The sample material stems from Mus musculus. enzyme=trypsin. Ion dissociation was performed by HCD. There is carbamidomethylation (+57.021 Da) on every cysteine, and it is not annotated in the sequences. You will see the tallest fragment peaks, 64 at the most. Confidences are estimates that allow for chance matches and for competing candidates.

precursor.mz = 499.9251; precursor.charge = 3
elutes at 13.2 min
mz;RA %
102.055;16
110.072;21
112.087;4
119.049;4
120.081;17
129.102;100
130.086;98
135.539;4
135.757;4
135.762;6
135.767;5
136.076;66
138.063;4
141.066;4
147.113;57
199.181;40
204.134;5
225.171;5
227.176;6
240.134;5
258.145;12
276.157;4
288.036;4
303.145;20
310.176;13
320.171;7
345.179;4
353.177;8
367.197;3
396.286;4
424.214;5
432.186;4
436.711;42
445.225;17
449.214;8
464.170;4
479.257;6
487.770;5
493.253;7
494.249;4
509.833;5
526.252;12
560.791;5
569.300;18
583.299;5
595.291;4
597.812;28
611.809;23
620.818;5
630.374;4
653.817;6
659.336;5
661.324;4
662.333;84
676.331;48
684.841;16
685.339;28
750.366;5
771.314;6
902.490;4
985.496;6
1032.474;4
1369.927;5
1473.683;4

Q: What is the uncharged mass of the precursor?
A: It is 1496.753 Da, since (m/z − 1.00728) × 3 gives that value.

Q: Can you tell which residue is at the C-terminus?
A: Lysine, K.

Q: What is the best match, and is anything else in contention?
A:
- YREFHRLYGEK [very strong]

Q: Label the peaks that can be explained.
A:
immonium E: 102.055
immonium H: 110.072
immonium R-NH3: 112.087
immonium F: 120.081
y1-H2O: 129.102
y1-NH3: 130.086
immonium Y: 136.076
y1: 147.113
y2-H2O: 258.145
y2: 276.157
b2-NH3: 303.145
b2: 320.171
b3-NH3: 432.186
b6-NH3²⁺: 436.711
b6²⁺: 445.225
b3: 449.214
b7-NH3²⁺: 493.253
parent-NH3³⁺: 494.249
b8²⁺: 583.299
b9²⁺: 611.809
y10-NH3²⁺: 659.336
b10²⁺: 676.331
y7: 902.490
b7-NH3: 985.496

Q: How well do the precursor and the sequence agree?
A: The error is +0.7 ppm, given a calculated m/z of 499.9248.

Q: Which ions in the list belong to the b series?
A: b2, b3, b6, b8, b9 and b10.

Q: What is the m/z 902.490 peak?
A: m/z 902.490, ion y7, the last 7 residues (HRLYGEK), charge 1+.